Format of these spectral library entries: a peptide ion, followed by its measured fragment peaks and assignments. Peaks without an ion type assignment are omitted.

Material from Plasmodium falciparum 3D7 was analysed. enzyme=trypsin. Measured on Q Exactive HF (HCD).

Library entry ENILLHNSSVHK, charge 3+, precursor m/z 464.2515
(102.055 191) [a1],(110.072 999) [immonium H],(129.102 608) [y1-18],
(130.086 282) [y1-17],(147.113 385) [y1],(199.180 170) [int(IL-28)],
(200.140 91) [int(NI-28)],(223.155 71) [int(LH-28)],(226.082 240) [b2-18],
(227.175 67) [int(IL)],(228.134 49) [int(NI)],(244.092 97) [b2],
(251.150 241) [int(LH)],(252.109 86) [int(HN)],(266.161 159) [y2-18],
(284.172 181) [y2],(364.234 61) [int(LLH)],(395.702 92) [y7-18^2+],
(396.198 120) [y7-17^2+],(404.706 417) [y7^2+],(461.250 152) [b8^2+],
(470.267 48) [b4],(517.789 72) [y9^2+],(557.307 87) [y5],
(653.341 78) [y6-18],(654.322 60) [y6-17],(671.348 276) [y6],
(808.408 123) [y7]
Confidence: 0.99

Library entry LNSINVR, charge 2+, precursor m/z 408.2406
(60.045 12) [immonium S],(72.081 15) [immonium V],(86.097 999) [immonium L/I],
(87.056 22) [immonium N],(112.087 16) [immonium R-17],(158.093 23) [y1-17],
(173.129 35) [int(SI-28)],(175.119 141) [y1],(183.113 134) [int(SI-18)],
(186.124 37) [int(NV-28)],(200.139 43) [a2],(201.123 17) [int(SI)],
(202.082 15) [int(NS)],(211.108 94) [b2-17],(214.119 35) [int(NV)],
(228.135 84) [b2],(257.160 29) [y2-17],(274.188 32) [y2],
(297.156 39) [b3-18],(298.141 18) [b3-17],(315.167 43) [b3],
(371.203 56) [y3-17],(388.230 161) [y3],(501.316 69) [y4],
(570.338 13) [y5-18],(571.321 11) [y5-17],(588.347 316) [y5],
(684.384 23) [y6-18],(685.364 89) [y6-17],(702.390 179) [y6]
Confidence: 0.99

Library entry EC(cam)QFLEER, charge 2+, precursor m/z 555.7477
(84.045 471) [immonium E-18],(86.097 556) [immonium L/I],(101.071 558) [immonium Q],
(102.055 245) [a1],(112.087 60) [immonium R-17],(120.081 117) [immonium F],
(133.043 106) [immonium C(cam)],(158.092 148) [y1-17],(175.119 852) [y1],
(233.164 54) [int(FL-28)],(243.134 79) [int(LE)],(248.138 65) [int(QF-28)],
(261.160 56) [int(FL)],(262.086 80) [a2],(272.069 663) [b2-18],
(276.134 53) [int(QF)],(287.134 116) [y2-17],(289.096 173) [int(C(cam)Q)],
(290.079 189) [b2],(304.161 834) [y2],(400.127 446) [b3-18],
(402.205 151) [y6-18^2+],(415.194 139) [y3-18],(416.179 61) [y3-17],
(433.203 638) [y3],(546.288 821) [y4],(547.197 70) [b4-18],
(693.355 999) [y5],(803.405 144) [y6-18],(804.388 410) [y6-17],
(821.414 590) [y6],(981.451 38) [y7]
Confidence: 0.99

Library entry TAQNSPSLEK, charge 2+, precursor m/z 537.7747
(84.045 141) [immonium E-18],(84.081 713) [immonium K-17],(86.097 414) [immonium L/I],
(87.056 56) [immonium N],(101.071 189) [immonium Q],(101.108 58) [immonium K],
(102.056 92) [immonium E],(129.102 891) [y1-18],(130.086 510) [y1-17],
(145.097 229) [a2],(147.113 999) [y1],(155.082 119) [b2-18],
(173.093 121) [b2],(258.147 85) [y2-18],(276.156 90) [y2],
(442.730 108) [y8-18^2+],(573.320 289) [y5],(660.361 64) [y6],
(774.402 57) [y7],(799.399 120) [b8],(885.434 68) [y8-17]
Confidence: 0.99